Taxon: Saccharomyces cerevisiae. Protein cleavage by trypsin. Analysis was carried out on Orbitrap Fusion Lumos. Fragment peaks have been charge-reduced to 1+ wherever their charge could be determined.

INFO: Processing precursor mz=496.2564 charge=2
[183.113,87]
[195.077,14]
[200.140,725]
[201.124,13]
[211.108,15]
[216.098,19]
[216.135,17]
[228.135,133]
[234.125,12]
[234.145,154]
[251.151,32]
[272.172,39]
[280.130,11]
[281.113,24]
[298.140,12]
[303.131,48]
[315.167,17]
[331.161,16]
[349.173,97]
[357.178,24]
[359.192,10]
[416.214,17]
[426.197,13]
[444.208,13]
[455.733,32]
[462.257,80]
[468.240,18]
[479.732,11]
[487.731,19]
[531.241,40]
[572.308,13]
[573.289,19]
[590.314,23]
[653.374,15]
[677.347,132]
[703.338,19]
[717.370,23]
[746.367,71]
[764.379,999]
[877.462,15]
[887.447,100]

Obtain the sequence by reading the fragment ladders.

Given a precursor m/z of 496.2564 and a charge of 2+, the neutral mass equals 990.498 Da.

y ladder as read from the C-terminus, with water plus a proton (19.018) as the base:
y2 234.145: +215.127 = a gap consistent with K + S
y3 349.173: +115.028 = D
y4 462.257: +113.084 = L/I
y5 590.314: +128.057 = Q
y6 677.347: +87.033 = S
y7 764.379: +87.032 = S
y8 877.462: +113.083 = L/I
From the last y ion to the intact peptide (MH+): 114.04 = N

We read the b series from the N-terminus, starting from a proton (1.007):
b2 228.135: +227.128 = a gap consistent with A + R, or L/I + N, or Q + V
b3 315.167: +87.032 = S

Result: NLSSQLD[gap 215.127], incomplete where a mass is shown. L = Leu or Ile.

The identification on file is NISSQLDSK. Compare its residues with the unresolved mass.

The gap of 215.127 is SK, calculated 215.127.
Whole peptide: calculated 990.498 Da, measured 990.498.

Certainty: 0.99
Matched peaks: [(183.113, "internal-IS-H2O"), (200.140, "a2"), (201.124, "internal-IS"), (211.108, "b2-NH3"), (216.098, "internal-SQ"), (216.135, "y2-H2O"), (228.135, "b2"), (234.145, "y2"), (298.140, "b3-NH3"), (303.131, "internal-SSQ"), (315.167, "b3"), (331.161, "y3-H2O"), (349.173, "y3"), (357.178, "internal-QLD"), (416.214, "internal-ISSQ"), (444.208, "internal-SQLD"), (462.257, "y4"), (572.308, "y5-H2O"), (573.289, "y5-NH3"), (590.314, "y5"), (677.347, "y6"), (746.367, "y7-H2O"), (764.379, "y7"), (877.462, "y8")]